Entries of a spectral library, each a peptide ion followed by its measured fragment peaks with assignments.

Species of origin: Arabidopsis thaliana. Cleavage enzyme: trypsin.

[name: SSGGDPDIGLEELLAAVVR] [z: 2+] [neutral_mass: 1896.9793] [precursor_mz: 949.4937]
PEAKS
147.093 | 50;
159.090 | 40;
175.071 | 51 b2;
175.119 | 44 y1;
213.087 | 134 int DP;
214.118 | 68;
230.077 | 33 int GGD;
256.143 | 80;
274.187 | 45 y2;
284.138 | 77;
298.176 | 25;
317.108 | 40 int SGGD;
326.170 | 66 int PDI;
373.255 | 47 y3;
383.191 | 30 int PDIG;
386.128 | 57 b5-H2O;
398.184 | 24;
399.165 | 225;
404.138 | 167 b5;
444.292 | 72 y4;
468.280 | 27;
470.237 | 42;
472.204 | 27;
496.275 | 27 int PDIGL;
498.233 | 91;
513.211 | 24;
515.330 | 150 y5;
532.310 | 56;
555.240 | 35;
595.246 | 52;
612.275 | 39;
616.223 | 76 b7;
628.411 | 100 y6;
631.376 | 28;
684.292 | 52;
701.311 | 37 a8;
702.413 | 69;
711.300 | 34 b8-H2O;
729.301 | 168 b8;
741.498 | 89 y7;
747.928 | 426 y14++;
754.358 | 32;
783.371 | 43;
786.315 | 20 b9;
831.453 | 110;
834.435 | 30;
842.926 | 432;
870.541 | 122 y8;
902.490 | 305;
940.485 | 63 p-H2O++;
966.457 | 39;
999.581 | 307 y9;
1001.561 | 138;
1072.597 | 126;
1095.544 | 44;
1112.664 | 154 y10;
1169.686 | 999 y11;
1187.622 | 328;
1282.774 | 199 y12;
1286.693 | 92;
1401.713 | 284;
1494.848 | 483 y14;
1587.789 | 38;
1684.857 | 93
ID confidence: 99%

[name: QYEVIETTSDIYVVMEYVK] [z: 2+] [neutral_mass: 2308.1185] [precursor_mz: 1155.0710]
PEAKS
147.111 | 36 y1;
183.147 | 54;
201.121 | 58 int EV-CO;
229.115 | 49 int EV;
242.148 | 54;
246.122 | 47;
247.106 | 274;
257.158 | 39;
264.132 | 152 a2;
274.118 | 48 b2-H2O;
275.099 | 191 b2-NH3;
292.127 | 294 b2;
322.175 | 41;
340.183 | 124;
360.158 | 35 int VME;
392.177 | 146 int YEV;
403.156 | 258 b3-H2O;
404.141 | 382 b3-NH3;
407.264 | 36;
409.240 | 46 y3;
411.221 | 257;
421.169 | 592 b3;
422.237 | 266;
435.260 | 95;
474.230 | 52;
475.216 | 159;
502.225 | 277 b4-H2O;
503.210 | 321 b4-NH3;
520.236 | 320 b4;
521.305 | 149;
538.282 | 61 y4;
564.299 | 319;
592.339 | 176;
616.300 | 163 b5-NH3;
635.335 | 636;
669.323 | 326 y5;
721.375 | 40;
734.402 | 376;
744.348 | 100 b6-H2O;
745.331 | 44 b6-NH3;
762.361 | 59 b6;
768.389 | 234 y6;
844.438 | 38;
867.449 | 75 y7;
881.475 | 44;
910.448 | 46;
931.517 | 193;
1030.505 | 238;
1081.514 | 41;
1112.589 | 59;
1143.601 | 92 y9;
1146.058 | 153 p-H2O++;
1167.519 | 49;
1232.616 | 39;
1258.637 | 134 y10;
1268.599 | 45;
1302.594 | 51;
1345.655 | 361 y11;
1446.708 | 495 y12;
1521.744 | 118;
1547.767 | 746 y13;
1658.796 | 197 y14-H2O;
1676.797 | 999 y14;
1789.888 | 773 y15
ID confidence: 99%

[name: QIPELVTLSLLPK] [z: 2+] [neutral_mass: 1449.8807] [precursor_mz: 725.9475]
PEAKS
144.252 | 28;
147.112 | 56 y1;
149.940 | 28;
155.775 | 28;
164.503 | 30;
168.221 | 32;
169.132 | 70;
183.148 | 173 int IP-CO;
185.163 | 39;
196.142 | 237;
197.126 | 161;
199.106 | 83 int PE-CO;
206.483 | 37;
211.142 | 98 int IP;
214.153 | 637 a2;
219.148 | 41;
224.138 | 56 b2-H2O;
225.120 | 38 b2-NH3;
227.101 | 291 int PE;
230.075 | 51;
242.149 | 96 b2;
244.164 | 289 y2;
247.142 | 44;
258.381 | 37;
304.162 | 43;
340.182 | 307 int IPE;
357.249 | 62 y3;
411.259 | 52 int SLLP;
451.221 | 83 b4-NH3;
462.234 | 92;
498.561 | 50;
503.285 | 101;
522.284 | 70;
557.355 | 70 y5;
605.371 | 248 y11++;
616.826 | 72;
618.315 | 79;
641.749 | 63;
667.294 | 54;
765.381 | 341;
771.496 | 109 y7;
853.498 | 69;
870.561 | 222 y8;
878.464 | 275;
956.490 | 75;
966.591 | 64;
983.641 | 147 y9;
1027.563 | 169;
1209.739 | 999 y11
ID confidence: 99%

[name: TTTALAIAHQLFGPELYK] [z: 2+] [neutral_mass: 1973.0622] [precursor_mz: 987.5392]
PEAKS
147.112 | 138 y1;
155.082 | 71 int GP;
159.091 | 71;
173.106 | 89;
175.117 | 78;
185.091 | 103 b2-H2O;
201.123 | 59;
203.101 | 70 b2;
227.102 | 90 int PE;
244.165 | 142;
256.128 | 66;
268.128 | 65;
284.123 | 117 int GPE;
286.139 | 210 b3-H2O;
303.100 | 95;
310.175 | 264 y2;
345.212 | 80;
357.175 | 258 b4-H2O;
358.158 | 57;
375.185 | 212 b4;
416.183 | 80;
423.258 | 142 y3;
452.247 | 76;
460.277 | 66 a5;
470.256 | 105 b5-H2O;
488.269 | 114 b5;
523.285 | 177;
531.211 | 225;
541.295 | 249 b6-H2O;
559.305 | 263 b6;
644.289 | 80;
649.352 | 170 y5;
654.373 | 62 b7-H2O;
672.395 | 93 b7;
706.376 | 424 y6;
743.910 | 135 y13++;
745.337 | 112;
759.368 | 59;
800.445 | 91 y14++;
853.442 | 317 y7;
880.480 | 135 b9;
886.486 | 149 y16++;
928.506 | 208 y17-NH3++;
966.529 | 286 y8;
970.492 | 93;
979.020 | 122 p-NH3++;
993.515 | 93;
1008.542 | 224 b10;
1057.543 | 80;
1077.561 | 153 y9-NH3;
1094.587 | 295 y9;
1121.629 | 284 b11;
1173.562 | 68;
1231.641 | 758 y10;
1268.694 | 421 b12;
1285.659 | 136 y11-NH3;
1302.681 | 999 y11;
1325.717 | 236 b13;
1415.763 | 526 y12;
1486.803 | 625 y13;
1599.891 | 193 y14;
1664.881 | 170 b16;
1701.891 | 76;
1827.951 | 78 b17
ID confidence: 99%